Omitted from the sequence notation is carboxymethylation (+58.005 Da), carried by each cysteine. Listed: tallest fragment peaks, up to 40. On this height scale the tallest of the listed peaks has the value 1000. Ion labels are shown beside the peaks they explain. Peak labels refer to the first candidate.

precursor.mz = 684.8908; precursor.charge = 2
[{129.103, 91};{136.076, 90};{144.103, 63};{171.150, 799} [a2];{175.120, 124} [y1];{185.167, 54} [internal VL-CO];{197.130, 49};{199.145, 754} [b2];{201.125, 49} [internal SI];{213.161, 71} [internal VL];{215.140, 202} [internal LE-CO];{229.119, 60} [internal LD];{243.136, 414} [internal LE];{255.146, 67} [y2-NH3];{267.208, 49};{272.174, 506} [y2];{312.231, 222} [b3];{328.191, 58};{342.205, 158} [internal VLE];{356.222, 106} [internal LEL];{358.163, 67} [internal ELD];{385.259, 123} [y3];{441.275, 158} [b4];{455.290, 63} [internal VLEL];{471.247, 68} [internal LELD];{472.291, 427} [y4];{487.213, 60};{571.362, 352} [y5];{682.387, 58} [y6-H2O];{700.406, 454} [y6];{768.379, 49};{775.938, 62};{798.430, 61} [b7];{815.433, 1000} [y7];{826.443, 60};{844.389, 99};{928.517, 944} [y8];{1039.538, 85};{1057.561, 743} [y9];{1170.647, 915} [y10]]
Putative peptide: VVLELDEVSIPR (prob. 99%)
Molecular formula: C61H105N15O20
Explained intensity: 92%
Backbone bonds with an ion: 10 of 11
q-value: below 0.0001
Protein match: RAS protein activator like-3 (Rasal3, Q8C2K5)
Residues: 409-420
Taxon: Mus musculus
Measured neutral mass: 1367.767 Da

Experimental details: The analysed material came from Mus musculus. Proteomes of naive CD4+ T cells from eIF4E-BP1/2 double knockout and wild type mice are compared before and after 48 h TCR stimulation. The design tests the effect of loss of the eIF4E-binding proteins and of T cell stimulation. Experimental condition: material: CD4+ T cells. Proteolytic enzyme: trypsin. Mass spectrometer: Orbitrap Fusion.